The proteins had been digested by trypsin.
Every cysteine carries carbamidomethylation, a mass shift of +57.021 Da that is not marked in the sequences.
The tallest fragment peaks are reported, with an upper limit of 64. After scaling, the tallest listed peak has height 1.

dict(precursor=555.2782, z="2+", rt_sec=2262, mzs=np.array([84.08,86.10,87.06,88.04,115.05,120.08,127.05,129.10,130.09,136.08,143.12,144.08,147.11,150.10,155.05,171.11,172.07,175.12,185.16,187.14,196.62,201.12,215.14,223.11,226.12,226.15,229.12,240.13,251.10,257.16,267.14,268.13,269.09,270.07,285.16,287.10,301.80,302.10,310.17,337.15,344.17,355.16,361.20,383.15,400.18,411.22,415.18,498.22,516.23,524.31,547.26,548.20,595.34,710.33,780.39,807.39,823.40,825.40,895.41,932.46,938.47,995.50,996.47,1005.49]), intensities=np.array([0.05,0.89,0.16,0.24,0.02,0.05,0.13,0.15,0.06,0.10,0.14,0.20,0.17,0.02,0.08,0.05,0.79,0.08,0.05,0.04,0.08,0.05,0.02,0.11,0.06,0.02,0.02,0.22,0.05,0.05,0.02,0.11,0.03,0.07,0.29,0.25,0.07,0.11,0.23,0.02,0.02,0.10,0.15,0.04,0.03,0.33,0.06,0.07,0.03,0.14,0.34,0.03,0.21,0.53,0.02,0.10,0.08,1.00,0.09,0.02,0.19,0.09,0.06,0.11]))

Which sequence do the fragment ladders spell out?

Precursor: m/z 555.2782; charge: 2+; neutral mass: 1108.542 Da.

y series, read from the C-terminus, beginning at water plus a proton (19.018):
y1 147.11: +128.09 = K
y2 310.17: +163.06 = Y
y3 411.22: +101.05 = T
y4 524.31: +113.09 = L/I
y5 595.34: +71.03 = A
y7 825.40: +230.06 = a mass that would fit D + D
y8 938.47: +113.07 = L/I
y9 995.50: +57.03 = G
Step from the final y ion to the whole peptide (MH+): 114.05 = N

b ladder as read from the N-terminus, with a proton (1.007) as the base:
b2 172.07: +171.06 = a mass that would fit G + N
b3 285.16: +113.09 = L/I
b4 400.18: +115.02 = D

b 400.18 plus y 595.34 differs from the neutral mass plus two protons by 115.04 = D

The matching peptide is NGIDDALTYK; 1108.540 Da is its calculated mass. These steps cannot tell L from I.

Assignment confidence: 0.99
Fragment assignments:
K-NH3 immonium 84.08
L/I immonium 86.10
a1 87.06
D immonium 88.04
y1-H2O 129.10
y1-NH3 130.09
Y immonium 136.08
GI-CO internal 143.12
a2 144.08
y1 147.11
b2-NH3 155.05
GI internal 171.11
b2 172.07
LT-CO internal 187.14
ID-CO internal 201.12
LT internal 215.14
ID internal 229.12
a3 257.16
b3-H2O 267.14
b3-NH3 268.13
b3 285.16
DDA internal 302.10
y2 310.17
b4-NH3 383.15
b4 400.18
y3 411.22
IDDA internal 415.18
y4 524.31
y5 595.34
y7-H2O 807.39
y7 825.40
y8 938.47
y9 995.50